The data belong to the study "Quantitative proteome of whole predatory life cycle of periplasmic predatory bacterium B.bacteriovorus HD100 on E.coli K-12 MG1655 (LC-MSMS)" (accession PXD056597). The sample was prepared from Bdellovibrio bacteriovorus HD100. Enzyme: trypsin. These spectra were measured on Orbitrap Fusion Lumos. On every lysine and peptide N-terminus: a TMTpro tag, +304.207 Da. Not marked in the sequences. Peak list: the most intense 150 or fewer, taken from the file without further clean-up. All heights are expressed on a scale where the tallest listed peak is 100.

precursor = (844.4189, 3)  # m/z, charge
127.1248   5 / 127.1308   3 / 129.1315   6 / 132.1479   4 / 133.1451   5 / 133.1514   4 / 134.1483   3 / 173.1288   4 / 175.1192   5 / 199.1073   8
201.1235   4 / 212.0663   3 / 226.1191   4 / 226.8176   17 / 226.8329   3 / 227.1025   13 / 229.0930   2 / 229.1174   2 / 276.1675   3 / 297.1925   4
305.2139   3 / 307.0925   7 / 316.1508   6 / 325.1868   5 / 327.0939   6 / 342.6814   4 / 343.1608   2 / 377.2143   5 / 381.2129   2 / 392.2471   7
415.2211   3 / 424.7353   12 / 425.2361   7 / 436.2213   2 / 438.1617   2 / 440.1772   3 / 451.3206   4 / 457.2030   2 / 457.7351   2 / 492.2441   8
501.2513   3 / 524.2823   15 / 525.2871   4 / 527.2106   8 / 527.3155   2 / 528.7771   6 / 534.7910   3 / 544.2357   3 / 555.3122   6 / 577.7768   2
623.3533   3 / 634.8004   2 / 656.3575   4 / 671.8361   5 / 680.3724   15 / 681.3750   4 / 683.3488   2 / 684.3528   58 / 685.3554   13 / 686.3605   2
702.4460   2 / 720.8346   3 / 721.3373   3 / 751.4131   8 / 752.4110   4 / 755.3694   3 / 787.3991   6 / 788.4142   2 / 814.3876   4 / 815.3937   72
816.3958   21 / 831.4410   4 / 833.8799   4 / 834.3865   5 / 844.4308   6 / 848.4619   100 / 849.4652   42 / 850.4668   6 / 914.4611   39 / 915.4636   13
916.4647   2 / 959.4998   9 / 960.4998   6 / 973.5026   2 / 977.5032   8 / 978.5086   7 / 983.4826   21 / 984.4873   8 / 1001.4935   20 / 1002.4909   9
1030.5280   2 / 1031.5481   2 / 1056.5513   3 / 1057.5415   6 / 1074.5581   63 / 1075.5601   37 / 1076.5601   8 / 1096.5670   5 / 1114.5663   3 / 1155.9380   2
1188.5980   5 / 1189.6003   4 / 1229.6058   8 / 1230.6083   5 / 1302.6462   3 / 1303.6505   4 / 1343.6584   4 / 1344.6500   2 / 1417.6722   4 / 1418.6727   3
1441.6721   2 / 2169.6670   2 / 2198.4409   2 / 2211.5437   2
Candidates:
  SYEMVSLDNNPEPAGVFTTR | 99%
Calculated monoisotopic mass: 2530.2334 Da
Mass error: +0.6 ppm
Intensity explained: 85%
Backbone bonds with an ion: 19 of 19
Taxon: Bdellovibrio bacteriovorus
Marked peaks: 127.1248 tag reporter, 127.1308 tag reporter, 129.1315 tag reporter, 132.1479 tag reporter, 133.1451 tag reporter, 133.1514 tag reporter, 134.1483 tag reporter, 173.1288 SL-CO internal, 175.1192 y1, 199.1073 PE-CO internal, 201.1235 SL internal, 226.1191 PAG internal, 227.1025 PE internal, 229.0930 NN internal, 229.1174 LD internal, 276.1675 y2, 305.2139 intact tag, 316.1508 SLD internal, 325.1868 PAGV internal, 343.1608 LDN internal, 377.2143 y3, 392.2471 b1, 415.2211 VSLD internal, 424.7353 y8^2, 425.2361 y8^2 iso1, 457.2030 LDNN internal, 524.2823 y4, 525.2871 y4 iso1, 527.3155 a2, 528.7771 y10-H2O^2, 555.3122 b2, 623.3533 y5, 656.3575 a3, 680.3724 y6, 681.3750 y6 iso1, 684.3528 b3, 685.3554 b3 iso1, 686.3605 b3 iso2, 751.4131 y7, 752.4110 y7 iso1, 787.3991 a4, 815.3937 b4, 816.3958 b4 iso1, 831.4410 y8-NH3, 848.4619 y8, 849.4652 y8 iso1, 850.4668 y8 iso2, 914.4611 b5, 915.4636 b5 iso1, 916.4647 b5 iso2, 959.4998 y9-H2O, 960.4998 y9-H2O iso1, 973.5026 a6, 977.5032 y9, 978.5086 y9 iso1, 983.4826 b6-H2O, 984.4873 b6-H2O iso1, 1001.4935 b6, 1002.4909 b6 iso1, 1056.5513 y10-H2O, 1057.5415 y10-NH3, 1074.5581 y10, 1075.5601 y10 iso1, 1076.5601 y10 iso2, 1096.5670 b7-H2O, 1188.5980 y11, 1189.6003 y11 iso1, 1229.6058 b8, 1230.6083 b8 iso1, 1302.6462 y12, 1303.6505 y12 iso1, 1343.6584 b9, 1417.6722 y13, 1418.6727 y13 iso1